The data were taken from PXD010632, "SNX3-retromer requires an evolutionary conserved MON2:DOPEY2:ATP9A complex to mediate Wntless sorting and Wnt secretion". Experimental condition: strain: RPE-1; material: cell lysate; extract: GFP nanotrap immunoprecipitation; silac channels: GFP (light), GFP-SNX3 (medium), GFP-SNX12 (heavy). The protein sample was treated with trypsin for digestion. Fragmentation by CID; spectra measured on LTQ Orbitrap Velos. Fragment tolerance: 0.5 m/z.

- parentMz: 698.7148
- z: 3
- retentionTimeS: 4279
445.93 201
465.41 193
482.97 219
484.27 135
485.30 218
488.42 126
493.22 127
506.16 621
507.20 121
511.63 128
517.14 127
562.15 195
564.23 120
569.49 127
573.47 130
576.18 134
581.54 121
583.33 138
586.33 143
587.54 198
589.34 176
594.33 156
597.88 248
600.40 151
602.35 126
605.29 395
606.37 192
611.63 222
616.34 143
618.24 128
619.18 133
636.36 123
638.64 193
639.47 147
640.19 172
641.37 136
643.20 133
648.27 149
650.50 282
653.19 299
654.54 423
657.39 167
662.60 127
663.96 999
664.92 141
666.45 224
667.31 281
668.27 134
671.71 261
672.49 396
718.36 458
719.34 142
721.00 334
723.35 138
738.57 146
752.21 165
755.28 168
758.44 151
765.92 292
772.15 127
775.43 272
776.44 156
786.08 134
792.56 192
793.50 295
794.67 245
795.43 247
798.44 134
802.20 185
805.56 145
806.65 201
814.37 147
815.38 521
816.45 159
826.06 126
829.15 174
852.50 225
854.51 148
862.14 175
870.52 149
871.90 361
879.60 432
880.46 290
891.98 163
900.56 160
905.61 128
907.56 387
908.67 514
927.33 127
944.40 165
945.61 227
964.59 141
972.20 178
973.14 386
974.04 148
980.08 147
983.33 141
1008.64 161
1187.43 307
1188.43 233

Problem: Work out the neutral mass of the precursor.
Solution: Mass (neutral) 2093.123 Da, computed as (m/z − 1.00728) × 3.

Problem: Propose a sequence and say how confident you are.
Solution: R[Label:13C(6)]VEDVLGK[Label:2H(4)]GWENHVEGQK[Label:2H(4)] (99%)

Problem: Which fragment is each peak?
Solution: 482.97 -> b9^2, 506.16 -> b4, 507.20 -> b4 isotope, 564.23 -> y5, 594.33 -> y10^2, 605.29 -> b5, 606.37 -> b5 isotope, 718.36 -> b6, 719.34 -> b6 isotope, 765.92 -> b13^2, 775.43 -> b7, 776.44 -> b7 isotope, 815.38 -> y7, 816.45 -> y7 isotope, 852.50 -> y15^2, 907.56 -> b8, 908.67 -> b16^2, 944.40 -> y8, 964.59 -> b9, 1187.43 -> y10, 1188.43 -> y10 isotope